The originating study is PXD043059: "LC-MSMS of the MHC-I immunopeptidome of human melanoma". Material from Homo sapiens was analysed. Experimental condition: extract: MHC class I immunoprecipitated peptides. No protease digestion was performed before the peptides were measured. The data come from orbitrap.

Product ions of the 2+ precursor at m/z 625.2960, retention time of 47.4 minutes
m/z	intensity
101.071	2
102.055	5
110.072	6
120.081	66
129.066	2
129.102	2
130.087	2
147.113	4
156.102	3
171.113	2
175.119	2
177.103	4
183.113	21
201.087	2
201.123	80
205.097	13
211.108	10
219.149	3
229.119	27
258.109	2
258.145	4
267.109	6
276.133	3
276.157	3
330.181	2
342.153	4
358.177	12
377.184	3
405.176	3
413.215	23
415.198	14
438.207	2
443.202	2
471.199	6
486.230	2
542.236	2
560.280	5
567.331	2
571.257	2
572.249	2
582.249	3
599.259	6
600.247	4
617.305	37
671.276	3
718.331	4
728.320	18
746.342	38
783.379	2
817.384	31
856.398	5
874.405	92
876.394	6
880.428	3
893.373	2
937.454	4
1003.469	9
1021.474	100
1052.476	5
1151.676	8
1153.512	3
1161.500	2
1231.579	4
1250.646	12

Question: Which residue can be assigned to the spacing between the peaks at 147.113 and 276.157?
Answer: The distance between the peaks is 129.044, which fits the residue mass of glutamate (E), 129.043.

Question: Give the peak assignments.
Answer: y1 +K = 147.113 | y2 +E = 276.157 | y3 +H = 413.215 | y4 +F = 560.280 | y5 +G = 617.305 | y6 +E = 746.342 | y7 +A = 817.384 | y8 +G = 874.405 | y9 +F = 1021.474 | b2 +EV = 229.119 | y1-H2O = 129.102 | y1-NH3 = 130.087 | y2-H2O = 258.145 | y8-H2O = 856.398 | y9-H2O = 1003.469 | b2-H2O = 211.108 | b3-H2O = 358.177 | b4-H2O = 415.198 | b5-H2O = 486.230 | a1 = 102.055 | a2 = 201.123 | int(GA-CO) = 101.071 | int(GA) = 129.066 | int(FG-CO) = 177.103 | int(AE) = 201.087 | int(FG) = 205.097 | int(GAE) = 258.109 | int(HE) = 267.109 | int(FGA) = 276.133 | int(GFH) = 342.153 | int(FGAE) = 405.176 | int(EGFH) = 471.199 | immonium H = 110.072 | immonium F = 120.081

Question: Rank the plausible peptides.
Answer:
  EVFGAEGFHEK: very strong

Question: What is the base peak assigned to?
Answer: The peak at m/z 1021.474 is y9: the last 9 residues (FGAEGFHEK), charge 1+.

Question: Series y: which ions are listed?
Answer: y1, y2, y3, y4, y5, y6, y7, y8 and y9.